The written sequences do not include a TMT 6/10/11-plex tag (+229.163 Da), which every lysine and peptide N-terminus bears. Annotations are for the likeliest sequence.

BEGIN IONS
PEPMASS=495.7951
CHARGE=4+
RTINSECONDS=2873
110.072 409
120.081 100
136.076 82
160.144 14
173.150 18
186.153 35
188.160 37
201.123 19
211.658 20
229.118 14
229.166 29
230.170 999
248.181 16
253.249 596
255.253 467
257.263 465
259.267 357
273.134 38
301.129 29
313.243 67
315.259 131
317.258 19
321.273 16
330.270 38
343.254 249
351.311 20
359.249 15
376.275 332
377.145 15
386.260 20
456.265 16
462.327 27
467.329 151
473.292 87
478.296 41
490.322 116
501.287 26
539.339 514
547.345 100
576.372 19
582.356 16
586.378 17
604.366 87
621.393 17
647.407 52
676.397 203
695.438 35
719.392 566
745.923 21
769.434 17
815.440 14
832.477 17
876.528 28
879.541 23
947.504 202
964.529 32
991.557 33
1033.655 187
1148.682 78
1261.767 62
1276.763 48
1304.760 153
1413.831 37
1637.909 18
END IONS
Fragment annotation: 110.072 -> Imm-H; 120.081 -> Imm-F; 136.076 -> Imm-Y; 201.123 -> internal-DI-CO; 229.118 -> internal-DI; 230.170 -> intact tag; 273.134 -> internal-HY-CO; 301.129 -> internal-HY; 315.259 -> a1; 343.254 -> b1; 359.249 -> y1-NH3; 376.275 -> y1; 377.145 -> internal-FGGD; 462.327 -> a2; 473.292 -> internal-DK; 490.322 -> b2; 539.339 -> y2; 547.345 -> b3; 576.372 -> a4; 586.378 -> internal-IDK; 604.366 -> b4; 676.397 -> y3; 719.392 -> b5; 745.923 -> y9(2+); 832.477 -> b6; 947.504 -> b7; 1033.655 -> y4; 1148.682 -> y5; 1261.767 -> y6; 1276.763 -> a8; 1304.760 -> b8; 1637.909 -> y10
Proposed sequence: LFGGDIDKHYK (confidence 98%)
Formula: C84[13C]12H149N18[15N]3O23; Precursor mass error: +3.2 ppm; Matched intensity: 64%; Backbone bonds with an ion: 10 of 10; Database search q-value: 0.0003

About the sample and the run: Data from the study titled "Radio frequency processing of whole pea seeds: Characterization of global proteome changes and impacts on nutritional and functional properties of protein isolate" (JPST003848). Sample organism: Lathyrus oleraceus subsp. oleraceus. The sample: material: seed protein isolate. The digestion used trypsin. Mass spectrometer: Q Exactive.